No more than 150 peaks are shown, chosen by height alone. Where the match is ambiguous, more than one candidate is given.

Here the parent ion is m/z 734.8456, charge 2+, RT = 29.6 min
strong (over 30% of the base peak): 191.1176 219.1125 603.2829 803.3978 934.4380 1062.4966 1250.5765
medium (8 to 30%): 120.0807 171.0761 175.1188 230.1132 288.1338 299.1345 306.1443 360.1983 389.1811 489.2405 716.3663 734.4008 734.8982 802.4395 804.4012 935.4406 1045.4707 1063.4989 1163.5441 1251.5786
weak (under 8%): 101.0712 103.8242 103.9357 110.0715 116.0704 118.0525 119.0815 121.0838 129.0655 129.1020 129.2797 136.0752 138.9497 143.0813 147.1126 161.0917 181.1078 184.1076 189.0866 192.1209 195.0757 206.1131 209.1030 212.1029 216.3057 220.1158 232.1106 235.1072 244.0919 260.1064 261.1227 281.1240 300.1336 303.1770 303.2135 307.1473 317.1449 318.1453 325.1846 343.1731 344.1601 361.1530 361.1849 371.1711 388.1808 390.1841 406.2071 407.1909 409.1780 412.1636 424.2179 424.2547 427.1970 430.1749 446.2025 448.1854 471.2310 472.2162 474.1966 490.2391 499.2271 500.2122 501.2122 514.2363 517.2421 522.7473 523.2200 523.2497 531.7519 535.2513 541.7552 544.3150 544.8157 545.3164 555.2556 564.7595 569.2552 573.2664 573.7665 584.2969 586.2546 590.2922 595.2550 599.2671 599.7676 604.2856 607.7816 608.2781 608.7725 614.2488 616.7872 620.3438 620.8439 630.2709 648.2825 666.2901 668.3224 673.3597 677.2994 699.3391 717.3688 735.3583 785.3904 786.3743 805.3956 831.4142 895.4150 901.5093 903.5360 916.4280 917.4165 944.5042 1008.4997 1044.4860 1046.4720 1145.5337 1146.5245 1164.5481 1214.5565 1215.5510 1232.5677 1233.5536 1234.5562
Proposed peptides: {"AFSTQMSINEGQR": "99%"}
Mods: none; Mass error: -0.7 ppm; Cleavages seen: 11 of 12; Order not fixed by the main ion series: A1-F2
Fragment assignments: y(8) 934.4380, y(7) 803.3978, a(2) 191.1176, y(9) 1062.4966, y(11) 1250.5765, y(5) 603.2829, b(2) 219.1125, y(8) iso1 935.4406, imm F 120.0807, y(6) 716.3663, y(7) iso1 804.4012, y(10) 1163.5441, y(3) 360.1983, y(11) iso1 1251.5786, y(9)-NH3 1045.4707, y(9) iso1 1063.4989, internal-TQ 230.1132, y(1) 175.1188, b(3) 306.1443, y(4) 489.2405, b(4)-H2O 389.1811, internal-ST-H2O 171.0761, internal-STQ-H2O 299.1345, b(3)-H2O 288.1338, y(10) iso1 1164.5481, y(9)-H2O++ 522.7473, internal-STQ 317.1449, imm Q 101.0712, internal-ST 189.0866, y(5) iso1 604.2856, y(5)-NH3 586.2546, y(8)-NH3 917.4165, y(11)-NH3 1233.5536, internal-TQ-H2O 212.1029, y(9)-H2O 1044.4860, y(9)-NH3 iso1 1046.4720, y(6) iso1 717.3688, y(8)-H2O 916.4280, b(5) 535.2513, y(7)-NH3 786.3743, internal-ST-CO 161.0917, a(2) iso1 192.1209, y(11)-H2O 1232.5677, b(5)-H2O 517.2421, y(7)-H2O 785.3904, internal-FS 235.1072, y(9)-H2O++ iso1 523.2497, y(2) 303.1770, internal-STQ iso1 318.1453, y(10)-H2O++ 573.2664, internal-STQM 448.1854, internal-QM 260.1064, b(6) 666.2901, y(10)-NH3 1146.5245, b(2) iso1 220.1158, y(4)-H2O 471.2310, b(6)-H2O 648.2825, y(11)-NH3 iso1 1234.5562, y(10)-H2O 1145.5337, y(11)-H2O++ 616.7872, internal-QM-CO 232.1106, b(4) 407.1909, y(3)-NH3 343.1731, y(4)-NH3 472.2162, b(4)-H2O iso1 390.1841, internal-MSIN 446.2025, y(4) iso1 490.2391, imm F iso1 121.0838, internal-TQM 361.1530, y(10)-H2O++ iso1 573.7665, y(9)++ 531.7519, internal-NE 244.0919, b(3) iso1 307.1473
Likely interfering peptide: HAAENPGKYNILGTNTIM[Oxidation]DK, 3+, precursor 735.03. Ions: y(1) 147.1126, b(2) 209.1030, b(7) 677.2994, b(8) 805.3956, y(8) 895.4150, y(9) 1008.4997

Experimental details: The sample was prepared from Homo sapiens. Conditions of this sample: material: right atrium biopsy; clinical group: mitral valve regurgitation; fraction: 9. Enzyme: trypsin. Recorded with HCD fragmentation (instrument: Q Exactive).